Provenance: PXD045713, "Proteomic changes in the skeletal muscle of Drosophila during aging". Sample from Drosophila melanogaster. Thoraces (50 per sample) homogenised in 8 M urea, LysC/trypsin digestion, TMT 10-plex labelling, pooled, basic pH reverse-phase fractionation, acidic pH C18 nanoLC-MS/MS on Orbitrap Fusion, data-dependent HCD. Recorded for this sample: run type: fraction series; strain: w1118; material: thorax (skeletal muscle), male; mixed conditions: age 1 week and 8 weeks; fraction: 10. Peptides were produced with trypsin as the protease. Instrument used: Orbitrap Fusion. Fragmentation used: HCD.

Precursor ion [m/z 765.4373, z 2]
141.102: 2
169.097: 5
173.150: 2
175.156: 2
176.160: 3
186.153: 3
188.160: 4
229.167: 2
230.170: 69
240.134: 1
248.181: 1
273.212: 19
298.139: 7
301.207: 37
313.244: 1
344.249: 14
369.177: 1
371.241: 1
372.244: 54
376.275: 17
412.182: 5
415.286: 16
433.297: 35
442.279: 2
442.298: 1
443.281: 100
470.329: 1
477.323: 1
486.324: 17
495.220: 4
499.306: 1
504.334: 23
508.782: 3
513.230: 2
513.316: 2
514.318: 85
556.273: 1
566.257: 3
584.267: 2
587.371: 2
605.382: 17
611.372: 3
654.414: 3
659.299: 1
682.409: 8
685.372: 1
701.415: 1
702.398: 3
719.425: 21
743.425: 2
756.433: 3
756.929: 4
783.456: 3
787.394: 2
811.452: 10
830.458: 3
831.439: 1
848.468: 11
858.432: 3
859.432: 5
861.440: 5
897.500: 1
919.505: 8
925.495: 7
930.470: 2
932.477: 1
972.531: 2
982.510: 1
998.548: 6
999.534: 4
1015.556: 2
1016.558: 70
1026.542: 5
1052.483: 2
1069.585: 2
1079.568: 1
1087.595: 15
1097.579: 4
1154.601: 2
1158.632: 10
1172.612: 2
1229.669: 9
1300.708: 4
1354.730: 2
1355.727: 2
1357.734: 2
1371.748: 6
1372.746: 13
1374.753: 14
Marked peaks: y1 376.28; y2 433.30; y3 504.33; y4 605.38; y5 719.43; y6 848.47; y7 919.51; y8 1016.56; y8^2 508.78; y9 1087.60; y10 1158.63; y11 1229.67; b1 301.21; b2 372.24; b3 443.28; b4 514.32; b5 611.37; b6 682.41; b7 811.45; b8 925.50; b9 1026.54; b10 1097.58; b11 1154.60; y3-18 486.32; y4-18 587.37; y5-18 701.42; y5-17 702.40; y6-18 830.46; y6-17 831.44; y8-18 998.55; y8-17 999.53; y9-18 1069.59; b10-18 1079.57; a1 273.21; a2 344.25; a3 415.29; a6 654.41; a7 783.46; a8 897.50; precursor-18^2 756.43; precursor-17^2 756.93; internal-AP-28 141.10; internal-AP 169.10; internal-AAP 240.13; internal-PAE 298.14; internal-APAE 369.18; internal-PAEN 412.18; internal-PAENT 513.23; internal-PAENTA 584.27; tag ion 230.17
Hits:
1. [TMT6plex]-AAAAPAENTAGK[TMT6plex]	0.99
Theoretical neutral mass: 1528.8615 Da
Backbone bonds with an ion: 11 of 11
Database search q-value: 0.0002